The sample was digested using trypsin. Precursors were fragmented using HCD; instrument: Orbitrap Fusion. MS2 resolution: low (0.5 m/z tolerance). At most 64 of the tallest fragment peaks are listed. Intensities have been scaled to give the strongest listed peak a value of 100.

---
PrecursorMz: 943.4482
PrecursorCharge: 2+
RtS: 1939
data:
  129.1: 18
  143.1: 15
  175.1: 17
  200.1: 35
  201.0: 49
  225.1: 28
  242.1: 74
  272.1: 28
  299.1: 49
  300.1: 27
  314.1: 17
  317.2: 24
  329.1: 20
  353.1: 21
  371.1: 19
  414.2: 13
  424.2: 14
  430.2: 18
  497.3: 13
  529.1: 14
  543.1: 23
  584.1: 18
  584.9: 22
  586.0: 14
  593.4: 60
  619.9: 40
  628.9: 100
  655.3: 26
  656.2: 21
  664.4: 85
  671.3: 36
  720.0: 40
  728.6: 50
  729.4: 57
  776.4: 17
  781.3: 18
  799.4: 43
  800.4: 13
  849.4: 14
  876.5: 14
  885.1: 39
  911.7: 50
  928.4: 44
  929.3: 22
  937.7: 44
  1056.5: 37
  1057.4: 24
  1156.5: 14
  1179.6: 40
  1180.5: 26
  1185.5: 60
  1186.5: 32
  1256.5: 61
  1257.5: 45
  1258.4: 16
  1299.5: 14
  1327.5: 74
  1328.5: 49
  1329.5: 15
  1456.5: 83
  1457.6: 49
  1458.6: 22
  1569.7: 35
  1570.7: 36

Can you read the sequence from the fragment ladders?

The precursor's neutral mass is 1884.882 Da, given m/z 943.4482 and charge 2+.

b ions: N-terminus first, starting mass one proton (1.007):
b ion 414.2: +413.2 = a gap of unknown composition
b ion 543.1: +128.9 = E
b ion 671.3: +128.2 = K/Q
b ion 799.4: +128.1 = K/Q
b ion 928.4: +129.0 = E
b ion 1056.5: +128.1 = K/Q
b ion 1185.5: +129.0 = E
b ion 1256.5: +71.0 = A
b ion 1327.5: +71.0 = A
b ion 1456.5: +129.0 = E
b ion 1569.7: +113.2 = L/I
Remainder from the last b ion to MH+ minus water: 298.2 = a gap of unknown composition

Together the steps give [413.2]E(K/Q)(K/Q)E(K/Q)EAAEL[298.2], with each open stretch written as its mass. Any L could be I.

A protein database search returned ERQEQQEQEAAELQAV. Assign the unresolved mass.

413.2 Da is ERQ, whose residues add up to 413.202.
298.2 Da is QAV, whose residues add up to 298.164.
Its calculated mass is 1884.881 Da, and the precursor gives 1884.882.

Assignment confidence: very strong
Fragment annotation: b10^2 628.9 | b11^2 664.4 | b12 1456.5 | b11 1327.5 | b10 1256.5 | b9^2 593.4 | b9 1185.5 | b12 isotope 1457.6 | b11 isotope 1328.5 | y3-H2O 299.1 | b10 isotope 1257.5 | b7 928.4 | b6 799.4 | b15^2 885.1 | b8 1056.5 | b5 671.3 | b13 isotope 1570.7 | b13 1569.7 | b9 isotope 1186.5 | y3 317.2 | b8 isotope 1057.4 | b4 543.1 | b7 isotope 929.3 | y4 430.2 | b6-H2O 781.3 | b14^2 849.4 | a11 1299.5 | b6 isotope 800.4 | b3 414.2